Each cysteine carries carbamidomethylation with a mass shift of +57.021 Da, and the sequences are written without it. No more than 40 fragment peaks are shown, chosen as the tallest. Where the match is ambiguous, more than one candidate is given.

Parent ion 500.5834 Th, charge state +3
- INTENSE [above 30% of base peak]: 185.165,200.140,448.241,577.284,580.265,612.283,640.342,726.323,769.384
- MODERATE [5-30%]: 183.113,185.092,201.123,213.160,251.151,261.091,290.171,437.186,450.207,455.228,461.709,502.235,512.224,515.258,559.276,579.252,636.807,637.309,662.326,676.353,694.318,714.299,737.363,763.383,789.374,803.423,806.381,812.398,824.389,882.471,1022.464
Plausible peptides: {"NIIHGSDSVESAE[Methyl]K": "very likely"}
Monoisotopic mass: 1498.7264 Da
Matched intensity: 39%
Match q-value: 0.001
Source protein: Nucleoside diphosphate kinase A (NME1, P15531)
Organism: Homo sapiens
Observed mass: 1498.728 Da
Residues the ladder does not order: N1-I2, G5-D7, S11-A12, E13-K14
What each peak is: 290.17: y2 | 448.24: y4 | 577.28: y5 | 676.35: y6 | 763.38: y7 | 1022.46: y10 | 580.27: y11^2+ | 636.81: y12^2+ | 737.36: b7 | 824.39: b8 | 559.28: y5-18 | 806.38: b8-18 | 200.14: a2 | 637.31: y12^2+ M+1

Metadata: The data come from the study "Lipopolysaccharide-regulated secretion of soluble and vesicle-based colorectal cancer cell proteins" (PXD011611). This sample is of Homo sapiens origin. The sample: health: colorectal cancer. Enzyme: trypsin. Instrument = Q Exactive; fragmentation = HCD.